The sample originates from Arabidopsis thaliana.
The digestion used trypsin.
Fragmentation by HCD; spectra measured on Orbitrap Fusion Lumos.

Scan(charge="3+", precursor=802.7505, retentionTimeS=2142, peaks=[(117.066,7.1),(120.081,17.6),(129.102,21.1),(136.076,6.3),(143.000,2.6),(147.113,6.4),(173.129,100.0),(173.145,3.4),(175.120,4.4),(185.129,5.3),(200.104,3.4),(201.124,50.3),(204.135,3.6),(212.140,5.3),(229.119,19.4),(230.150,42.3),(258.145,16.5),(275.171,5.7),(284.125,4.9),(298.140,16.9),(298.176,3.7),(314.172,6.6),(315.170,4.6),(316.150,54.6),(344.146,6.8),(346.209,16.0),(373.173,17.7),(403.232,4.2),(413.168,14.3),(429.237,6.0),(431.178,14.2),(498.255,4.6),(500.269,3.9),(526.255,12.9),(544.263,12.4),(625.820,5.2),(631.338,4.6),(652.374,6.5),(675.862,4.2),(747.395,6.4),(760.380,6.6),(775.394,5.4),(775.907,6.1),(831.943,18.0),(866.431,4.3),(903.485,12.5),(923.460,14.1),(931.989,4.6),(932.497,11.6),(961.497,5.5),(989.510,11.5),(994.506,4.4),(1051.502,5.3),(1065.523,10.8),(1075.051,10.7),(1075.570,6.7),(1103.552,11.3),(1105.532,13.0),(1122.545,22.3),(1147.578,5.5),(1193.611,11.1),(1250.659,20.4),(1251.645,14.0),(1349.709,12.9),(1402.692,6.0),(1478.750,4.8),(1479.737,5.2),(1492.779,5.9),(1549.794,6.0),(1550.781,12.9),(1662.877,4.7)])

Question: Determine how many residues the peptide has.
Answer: 21 residues in total.

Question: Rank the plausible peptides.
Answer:
1. SLDLDSIIAEVKAQYED(cam)IAQK	85%

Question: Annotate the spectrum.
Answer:
ion	m/z
y1-H2O	129.10
imm Y	136.08
y1	147.11
a2	173.13
internal-IA	185.13
internal-AQ	200.10
b2	201.12
internal-LD	229.12
y4 2+	230.15
y2-NH3	258.15
y2	275.17
b3-H2O	298.14
internal-IAE	314.17
b3	316.15
internal-DLD	344.15
y3	346.21
b4	429.24
internal-DLDS	431.18
y8 2+	526.26
b5	544.26
y10 2+	625.82
y5	631.34
y6	760.38
y13 2+	775.39
y14 2+	831.94
y7	923.46
y16 2+	931.99
y17 2+	989.51
y8	1051.50
y19 2+	1103.55
y9-NH3	1105.53
y9	1122.55
y10	1250.66
y11	1349.71
y12	1478.75
y13	1549.79
y14	1662.88